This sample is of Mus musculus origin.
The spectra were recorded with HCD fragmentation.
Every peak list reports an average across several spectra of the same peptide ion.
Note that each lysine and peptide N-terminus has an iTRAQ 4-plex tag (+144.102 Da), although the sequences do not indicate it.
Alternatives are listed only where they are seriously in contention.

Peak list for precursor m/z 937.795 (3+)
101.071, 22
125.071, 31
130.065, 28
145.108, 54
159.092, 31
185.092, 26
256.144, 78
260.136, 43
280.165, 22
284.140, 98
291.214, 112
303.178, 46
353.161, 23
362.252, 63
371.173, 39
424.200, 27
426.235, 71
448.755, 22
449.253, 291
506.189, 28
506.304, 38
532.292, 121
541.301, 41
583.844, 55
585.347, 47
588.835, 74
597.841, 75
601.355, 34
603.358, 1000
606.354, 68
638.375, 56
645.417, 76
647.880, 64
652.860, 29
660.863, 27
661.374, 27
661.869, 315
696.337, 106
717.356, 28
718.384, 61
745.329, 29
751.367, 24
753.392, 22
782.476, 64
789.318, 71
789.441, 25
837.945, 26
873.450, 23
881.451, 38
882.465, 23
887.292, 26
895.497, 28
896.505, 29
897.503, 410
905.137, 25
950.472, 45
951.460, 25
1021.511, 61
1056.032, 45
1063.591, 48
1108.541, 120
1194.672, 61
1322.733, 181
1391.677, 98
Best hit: DIKHDPSLQPWSAS[+79.9663]YDPGSAK
P(correct): 85%
Other candidates: DIKHDPSLQPWS[+79.9663]ASYDPGSAK (confidence 10%)
PTMs: phosphorylation on S14 | Bonds covered: 14 of 20 | From protein: Carbonic anhydrase 3 (Ca3, P16015) | Location: 37-57 | Organism: Mus musculus
Fragment assignments (best match): y5 603.358, b5 897.503, b9^2+ 661.869, b5^2+ 449.253, b9 1322.733, b7-18^2+ 532.292, y10-98 1108.541, y1 291.214, y12-98^2+ 696.337, internal-PW 284.140, y12-98 1391.677, internal-PW-28 256.144, b3 645.417, b8^2+ 597.841, b8-18^2+ 588.835, internal-PSLQ 426.235, b4 782.476, y2 362.252, y9-98 1021.511, b8 1194.672, y6 718.384, internal-IKHD 638.375, tag ion 145.108, y5-18 585.347, y8-98 950.472, b16-98^2+ 1056.032, b1 260.136, b7^2+ 541.301, internal-PWS 371.173, y7 881.451, y4 506.304, imm. W 159.092, y12^2+ 745.329, b9-18^2+ 652.860, internal-PS 185.092, b12-18^2+ 837.945, prec-98^3+ 905.137, y8-98 13C 951.460, internal-PWS-18 353.161, b13^2+ 882.465, imm. Q 101.071